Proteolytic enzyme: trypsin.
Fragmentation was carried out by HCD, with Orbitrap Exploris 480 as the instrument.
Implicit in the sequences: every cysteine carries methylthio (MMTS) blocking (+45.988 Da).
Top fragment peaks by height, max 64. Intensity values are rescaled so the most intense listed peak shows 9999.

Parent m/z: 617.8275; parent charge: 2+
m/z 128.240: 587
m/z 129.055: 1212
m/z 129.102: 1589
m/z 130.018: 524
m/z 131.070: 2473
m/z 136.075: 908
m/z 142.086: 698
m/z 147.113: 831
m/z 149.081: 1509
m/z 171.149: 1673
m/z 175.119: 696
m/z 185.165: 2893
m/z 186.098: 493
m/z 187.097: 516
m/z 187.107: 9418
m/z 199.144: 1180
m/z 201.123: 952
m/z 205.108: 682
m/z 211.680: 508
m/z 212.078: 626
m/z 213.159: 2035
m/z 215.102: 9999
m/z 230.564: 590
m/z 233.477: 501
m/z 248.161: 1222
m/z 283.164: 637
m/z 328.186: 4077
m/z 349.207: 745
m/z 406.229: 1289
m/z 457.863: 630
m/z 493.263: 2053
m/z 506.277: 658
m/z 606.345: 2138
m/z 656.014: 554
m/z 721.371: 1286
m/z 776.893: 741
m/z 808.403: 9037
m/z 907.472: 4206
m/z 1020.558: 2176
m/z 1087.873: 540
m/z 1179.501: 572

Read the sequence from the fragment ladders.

Precursor m/z 617.8275 at 2+ works out to 1233.640 Da neutral mass.

In the y series, reading runs from the C-terminus and begins at water plus a proton (19.018):
y1 147.113: +128.095 = K
y2 248.161: +101.048 = T
y3 349.207: +101.046 = T
y4 406.229: +57.022 = G
y5 493.263: +87.034 = S
y6 606.345: +113.082 = L/I
y7 721.371: +115.026 = D
y8 808.403: +87.032 = S
y9 907.472: +99.069 = V
y10 1020.558: +113.086 = L/I
The gap from the last y ion to the whole peptide (MH+) is 214.09, which corresponds to a gap that may be D + V (this step gives no order)

Beginning at a proton (1.007), read the b ions from the N-terminus:
b2 215.102: +214.095 = a gap that may be D + V (this step gives no order)
b3 328.186: +113.084 = L/I

Putting the steps together: <214.095>LVSDLSGTTK. This is not a full sequence. L is written for L/I.

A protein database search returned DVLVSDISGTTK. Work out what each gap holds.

DV accounts for the 214.095 gap (calc. 214.095).
Whole peptide: calculated 1233.645 Da, measured 1233.640.

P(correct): 0.99
Annotation: y1 147.113, y2 248.161, y3 349.207, y4 406.229, y5 493.263, y6 606.345, y7 721.371, y8 808.403, y9 907.472, y10 1020.558, b2 215.102, b3 328.186, y1-H2O 129.102, a2 187.107, VL-CO internal 185.165, IS internal 201.123, VL internal 213.159